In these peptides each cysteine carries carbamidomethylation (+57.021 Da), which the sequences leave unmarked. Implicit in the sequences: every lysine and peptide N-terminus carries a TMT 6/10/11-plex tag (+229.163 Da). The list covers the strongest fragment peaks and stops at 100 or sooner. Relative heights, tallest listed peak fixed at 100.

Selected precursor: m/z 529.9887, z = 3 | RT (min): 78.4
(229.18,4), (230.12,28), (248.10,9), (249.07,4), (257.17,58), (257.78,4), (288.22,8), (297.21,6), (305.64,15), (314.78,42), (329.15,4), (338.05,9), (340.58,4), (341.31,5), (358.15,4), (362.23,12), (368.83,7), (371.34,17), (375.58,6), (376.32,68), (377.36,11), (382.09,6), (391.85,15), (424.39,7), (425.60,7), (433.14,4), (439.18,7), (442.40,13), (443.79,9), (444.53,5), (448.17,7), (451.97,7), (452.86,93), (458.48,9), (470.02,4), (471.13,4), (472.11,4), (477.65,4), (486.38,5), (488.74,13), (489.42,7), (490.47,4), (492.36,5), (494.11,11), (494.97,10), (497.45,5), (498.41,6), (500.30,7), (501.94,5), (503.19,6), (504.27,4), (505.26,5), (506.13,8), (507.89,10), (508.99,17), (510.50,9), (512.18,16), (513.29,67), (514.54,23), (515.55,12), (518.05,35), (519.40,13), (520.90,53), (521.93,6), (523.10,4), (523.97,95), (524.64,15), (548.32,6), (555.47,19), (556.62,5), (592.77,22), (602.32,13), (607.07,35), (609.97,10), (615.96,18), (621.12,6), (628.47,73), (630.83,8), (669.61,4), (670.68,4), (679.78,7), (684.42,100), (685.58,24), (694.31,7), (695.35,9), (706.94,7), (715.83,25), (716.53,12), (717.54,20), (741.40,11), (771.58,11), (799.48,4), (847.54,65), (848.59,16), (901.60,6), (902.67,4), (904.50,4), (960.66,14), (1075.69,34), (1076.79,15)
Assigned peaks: 684.42 b4, 523.97 parent-H2O^3, 452.86 y5^2, 628.47 y3, 376.32 y1, 513.29 y2, 847.54 b5, 257.17 y2^2, 314.78 y3^2, 607.07 b8^2, 1075.69 b7, 685.58 b4+i, 555.47 b3, 371.34 y4^2, 848.59 b5+i, 1076.79 b7+i, 960.66 b6, 442.40 b2, 741.40 y4, 377.36 y1+i, 443.79 y5-H2O^2, 556.62 b3+i, 904.50 y5
Top candidate: VILEYIDHK, 99%
Molecular formula: C69[13C]8H124N14[15N]2O19 | Calculated monoisotopic mass: 1586.9438 Da | Precursor mass error: +0.3 ppm | Cleavages seen: 7 of 8 | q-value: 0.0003 | Precursor neutral mass: 1586.944 Da | Residues the ladder does not order: V1-I2

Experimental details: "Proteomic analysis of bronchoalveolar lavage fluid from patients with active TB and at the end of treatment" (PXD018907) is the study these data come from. Source species: Homo sapiens. The sample: material: bronchoalveolar lavage fluid supernatant; mixed groups: active TB pretreatment and end of treatment in one TMT set; extract: albumin and IgG depleted, C18 StageTip fractionated peptides; fraction: fraction 7. The proteins underwent trypsin digestion. MS2 spectra: CID, acquired on Orbitrap Fusion Lumos. MS2 resolution: low (0.5 m/z tolerance).